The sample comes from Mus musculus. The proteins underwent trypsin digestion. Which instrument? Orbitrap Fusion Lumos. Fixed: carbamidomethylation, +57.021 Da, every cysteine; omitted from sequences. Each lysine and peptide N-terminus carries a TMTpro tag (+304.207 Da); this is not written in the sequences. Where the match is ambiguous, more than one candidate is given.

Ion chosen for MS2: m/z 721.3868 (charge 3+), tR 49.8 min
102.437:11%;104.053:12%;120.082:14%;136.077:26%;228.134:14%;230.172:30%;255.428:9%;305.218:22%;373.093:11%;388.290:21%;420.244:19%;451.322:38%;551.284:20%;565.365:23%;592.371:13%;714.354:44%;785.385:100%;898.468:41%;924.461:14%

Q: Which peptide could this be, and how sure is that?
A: DMYAIINLDDENK, 99%

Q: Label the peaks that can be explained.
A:
| m/z | ion |
|---|---|
| 104.053 | M immonium |
| 136.077 | Y immonium |
| 228.134 | int. IN |
| 305.218 | tag ion |
| 420.244 | b1 |
| 451.322 | y1 |
| 551.284 | b2 |
| 565.365 | y2 |
| 714.354 | b3 |
| 785.385 | b4 |
| 898.468 | b5 |
| 924.461 | y5 |

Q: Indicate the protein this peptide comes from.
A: WD repeat-containing protein 19 (Wdr19, Q3UGF1), residues 308 to 320.

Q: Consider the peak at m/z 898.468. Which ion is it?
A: Identity of m/z 898.468: b5 - the first 5 residues (DMYAI), charge 1+.

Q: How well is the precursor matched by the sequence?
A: Since the calculated m/z is 721.3813, the error works out to +7.6 ppm.